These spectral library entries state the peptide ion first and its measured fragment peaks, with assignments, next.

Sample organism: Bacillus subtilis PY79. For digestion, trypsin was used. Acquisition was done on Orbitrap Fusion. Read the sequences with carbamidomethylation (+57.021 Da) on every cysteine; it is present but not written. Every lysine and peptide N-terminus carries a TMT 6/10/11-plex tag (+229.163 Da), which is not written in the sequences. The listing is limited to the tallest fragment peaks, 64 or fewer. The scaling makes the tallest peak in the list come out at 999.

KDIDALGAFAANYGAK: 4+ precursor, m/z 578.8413
110.072 : 397;
120.081 : 79 F immonium;
136.076 : 70 Y immonium;
159.092 : 45;
229.119 : 31;
230.171 : 233 tag ion;
245.078 : 35;
248.181 : 338;
251.103 : 33;
259.267 : 719;
301.245 : 29;
322.189 : 50;
329.240 : 58;
358.162 : 42;
376.277 : 144 y1;
400.277 : 102;
416.279 : 30;
447.314 : 44 y2;
451.816 : 112;
465.814 : 124;
476.244 : 51;
501.322 : 90;
504.336 : 134 y3;
508.359 : 36;
522.356 : 76;
529.320 : 871;
574.275 : 39;
638.384 : 199;
642.380 : 30;
666.379 : 999;
702.457 : 28 b2;
734.498 : 80;
737.452 : 45;
750.438 : 29;
765.446 : 125;
806.516 : 40;
907.563 : 138;
920.543 : 71;
923.485 : 72;
930.565 : 58 b4;
993.554 : 134;
999.615 : 43;
1020.644 : 58;
1033.628 : 40;
1077.669 : 320;
1086.695 : 47 a6;
1114.691 : 61 b6;
1122.598 : 35;
1162.668 : 58;
1171.719 : 277 b7;
1190.770 : 145;
1214.754 : 55 a8;
1242.745 : 326 b8;
1277.695 : 103;
1301.786 : 52;
1319.797 : 172;
1361.822 : 41 a9;
1389.815 : 88 b9;
1390.778 : 102;
1434.824 : 268;
1460.851 : 31 b10;
1547.908 : 239;
1548.911 : 253;
1646.967 : 42
Confidence: 90%

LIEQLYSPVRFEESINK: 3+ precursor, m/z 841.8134
101.071 : 12 Q immonium;
110.071 : 60;
120.081 : 51 F immonium;
136.076 : 59 Y immonium;
150.094 : 15;
150.115 : 18;
175.119 : 17;
176.160 : 42;
178.232 : 27;
188.160 : 36;
197.129 : 13;
229.167 : 14;
230.171 : 371 tag ion;
248.181 : 189;
259.268 : 999;
313.245 : 12;
315.260 : 65 a1;
317.176 : 22;
336.204 : 19;
343.255 : 96 b1;
345.198 : 16;
371.193 : 13 int IEQ;
376.277 : 130 y1;
447.314 : 38;
456.340 : 41 b2;
489.361 : 28;
490.320 : 30 y2;
492.268 : 25;
523.345 : 27;
530.342 : 12;
560.399 : 12;
585.383 : 47 b3;
620.326 : 13;
664.388 : 13;
675.391 : 27;
690.438 : 29 y4;
713.442 : 68 b4;
721.375 : 22;
746.462 : 20;
763.457 : 19;
788.472 : 13;
799.468 : 24;
809.902 : 12;
819.482 : 18 y5;
826.526 : 53 b5;
861.471 : 14;
887.542 : 12;
889.467 : 26;
906.003 : 13 y13(2+);
917.509 : 12 b13(2+);
948.525 : 18 y6;
960.501 : 12;
961.021 : 12 b14(2+);
989.590 : 29 b6;
1034.553 : 32 y15(2+);
1076.619 : 38 b7;
1095.588 : 32 y7;
1939.050 : 26 y14;
2148.142 : 27 b16;
2180.172 : 60;
2293.256 : 29;
2348.267 : 68;
2365.298 : 215;
2522.421 : 219
Confidence: 99%

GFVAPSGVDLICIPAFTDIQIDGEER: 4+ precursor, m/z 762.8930
120.081 : 84 F immonium;
133.043 : 38 C(cam) immonium;
141.103 : 76 int AP-CO;
167.082 : 29;
169.098 : 135 int AP;
175.119 : 89 y1;
197.129 : 29;
201.124 : 69 int DL-CO;
224.104 : 57;
229.119 : 49 int DL;
230.171 : 48 tag ion;
242.151 : 26 int IQ;
246.128 : 145 int IC-CO;
259.268 : 119;
272.125 : 32 int GVD;
274.123 : 67 int IC;
280.166 : 93;
287.136 : 27 y2-NH3;
287.193 : 27 b1;
296.198 : 36;
304.162 : 135 y2;
313.188 : 53;
316.167 : 63 int PAF;
364.151 : 28 int FTD;
376.277 : 32;
399.204 : 34;
406.267 : 46 a2;
434.261 : 147 b2;
438.200 : 44;
456.210 : 229 int PSGVD;
490.227 : 415 y4;
505.335 : 76 a3;
514.231 : 45;
527.248 : 28;
532.242 : 148 int PAFTD;
533.330 : 379 b3;
569.295 : 51 int PSGVDL;
576.373 : 57 a4;
588.228 : 29 y5-NH3;
604.368 : 999 b4;
605.255 : 230 y5;
645.327 : 30 int PAFTDI;
701.420 : 38 b5;
718.339 : 223 y6;
770.440 : 32 b6-H2O;
788.450 : 137 b6;
827.463 : 98 b7-H2O;
828.387 : 50 y7-H2O;
829.375 : 87 y7-NH3;
845.472 : 347 b7;
846.396 : 213 y7;
916.548 : 26 a8;
944.541 : 114 b8;
959.481 : 185 y8;
1041.558 : 72 b9-H2O;
1059.569 : 612 b9;
1074.508 : 114 y9;
1172.653 : 153 b10;
1175.555 : 138 y10;
1285.737 : 44 b11;
1322.624 : 88 y11;
1354.759 : 30;
1393.660 : 52 y12;
1490.713 : 186 y13
Confidence: 99%

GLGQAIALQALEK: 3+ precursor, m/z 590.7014
101.071 : 36 Q immonium;
110.071 : 81;
120.081 : 104;
123.042 : 27;
136.076 : 131;
176.160 : 35;
178.231 : 26;
181.084 : 54;
185.129 : 45 int AI;
188.160 : 21;
195.099 : 29;
197.079 : 23;
207.113 : 47;
211.094 : 26;
230.171 : 284 tag ion;
233.129 : 53;
235.119 : 31;
239.126 : 34;
242.150 : 56 int LQ;
248.181 : 239;
253.141 : 29;
255.121 : 40;
259.266 : 847;
279.098 : 21;
297.168 : 35;
311.184 : 39;
313.188 : 44 int QAI;
313.244 : 82;
315.260 : 32;
350.135 : 27;
376.277 : 444 y1;
393.235 : 35;
400.277 : 29 b2;
457.298 : 49 b3;
474.326 : 37;
487.309 : 55 y2-H2O;
489.361 : 95;
503.284 : 23;
505.320 : 347 y2;
557.361 : 38 a4;
575.341 : 24;
585.358 : 418 b4;
593.352 : 32;
600.394 : 43 y3-H2O;
617.419 : 21;
618.405 : 302 y3;
628.400 : 98 a5;
656.395 : 999 b5;
689.442 : 278 y4;
721.411 : 89;
724.390 : 20;
741.484 : 73 a6;
769.480 : 411 b6;
799.489 : 48 y5-H2O;
800.476 : 99 y5-NH3;
817.500 : 97 y5;
840.517 : 517 b7;
930.586 : 26 y6;
949.522 : 32;
953.600 : 84 b8;
1001.622 : 26 y7;
1006.543 : 31;
1196.710 : 30;
2094.292 : 23
Confidence: 99%

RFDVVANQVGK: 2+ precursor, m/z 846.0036
158.136 : 16;
176.160 : 42;
178.231 : 25;
188.160 : 37;
230.171 : 237 tag ion;
248.181 : 33;
259.266 : 999;
317.259 : 19;
341.251 : 15;
344.250 : 106;
369.245 : 32;
376.277 : 68 y1;
386.272 : 70 b1;
433.298 : 180 y2;
488.319 : 17;
505.346 : 17 a2;
516.304 : 15;
532.367 : 70 y3;
533.340 : 18 b2;
550.368 : 35;
576.383 : 47;
606.347 : 28;
631.342 : 210 b3-NH3;
648.368 : 314 b3;
660.426 : 35 y4;
730.410 : 118 b4-NH3;
747.437 : 56 b4;
757.441 : 16 y5-NH3;
758.431 : 31;
774.469 : 52 y5;
818.510 : 25;
829.479 : 101 b5-NH3;
836.999 : 19 precursor-H2O(2+);
837.493 : 204 precursor-NH3(2+);
889.546 : 20 a6;
900.516 : 61 b6-NH3;
917.543 : 38 b6;
934.570 : 24;
944.574 : 46 y7;
1003.591 : 22 a7;
1014.559 : 68 b7-NH3;
1031.585 : 101 b7;
1043.643 : 97 y8;
1131.649 : 69 a8;
1142.617 : 70 b8-NH3;
1158.667 : 21 y9;
1159.645 : 92 b8;
1230.717 : 72 a9;
1241.683 : 31 b9-NH3;
1258.715 : 15 b9;
1305.738 : 46 y10;
1315.731 : 59 b10;
1333.745 : 142;
1357.728 : 28;
1461.841 : 48;
1490.854 : 16;
1498.829 : 45;
1515.852 : 227;
1517.848 : 21;
1532.871 : 714;
1655.951 : 50;
1666.877 : 15;
1690.000 : 257;
1691.003 : 893 precursor
Confidence: 99%